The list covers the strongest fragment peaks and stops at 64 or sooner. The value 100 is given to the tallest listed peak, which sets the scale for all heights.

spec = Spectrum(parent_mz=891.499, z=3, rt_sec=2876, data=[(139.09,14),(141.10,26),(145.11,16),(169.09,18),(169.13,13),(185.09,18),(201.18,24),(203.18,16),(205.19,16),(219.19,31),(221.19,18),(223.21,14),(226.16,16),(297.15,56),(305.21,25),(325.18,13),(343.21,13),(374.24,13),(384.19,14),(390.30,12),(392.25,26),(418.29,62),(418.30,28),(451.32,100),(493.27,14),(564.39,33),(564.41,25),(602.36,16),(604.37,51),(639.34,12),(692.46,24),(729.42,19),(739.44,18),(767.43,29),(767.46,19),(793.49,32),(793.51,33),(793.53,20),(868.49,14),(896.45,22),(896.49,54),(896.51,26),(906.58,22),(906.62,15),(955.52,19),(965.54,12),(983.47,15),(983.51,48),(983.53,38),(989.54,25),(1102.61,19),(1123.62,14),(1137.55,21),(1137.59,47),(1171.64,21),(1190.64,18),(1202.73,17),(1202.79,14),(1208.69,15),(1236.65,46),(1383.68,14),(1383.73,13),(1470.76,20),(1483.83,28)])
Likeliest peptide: (itraq8)-LWYESPGVFSPAQLTQIK(itraq8) (0.99)
Elemental formula: C112[13C]14H194N28[15N]2O33 | Explained intensity: 50% | Backbone bonds with an ion: 14 of 17 | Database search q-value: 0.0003 | Protein: Peroxidasin (PXDN, A0ABI7VQP0) | Residues: 1466-1483 | Protein's organism: Felis catus | Order not shown by the fragments: P6-G7, P11-Q13
Identified fragments: 169.09 -> internal PA, 185.09 -> internal SP, 226.16 -> y1^2+, 297.15 -> internal PAQ, 305.21 -> intact tag, 390.30 -> a1, 418.29 -> b1, 451.32 -> y1, 564.41 -> y2, 604.37 -> b2, 639.34 -> internal PAQLTQ, 692.46 -> y3, 739.44 -> a3, 767.43 -> b3, 793.51 -> y4, 896.49 -> b4, 906.58 -> y5, 955.52 -> a5, 983.51 -> b5, 1137.59 -> b7, 1202.73 -> y8, 1236.65 -> b8, 1383.73 -> b9, 1470.76 -> b10

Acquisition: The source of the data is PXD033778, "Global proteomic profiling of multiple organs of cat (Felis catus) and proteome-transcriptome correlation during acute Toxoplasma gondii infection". The sample was prepared from Felis catus. The sample: time: 7 days post-infection. Protease used: trypsin. Measured on TripleTOF 5600.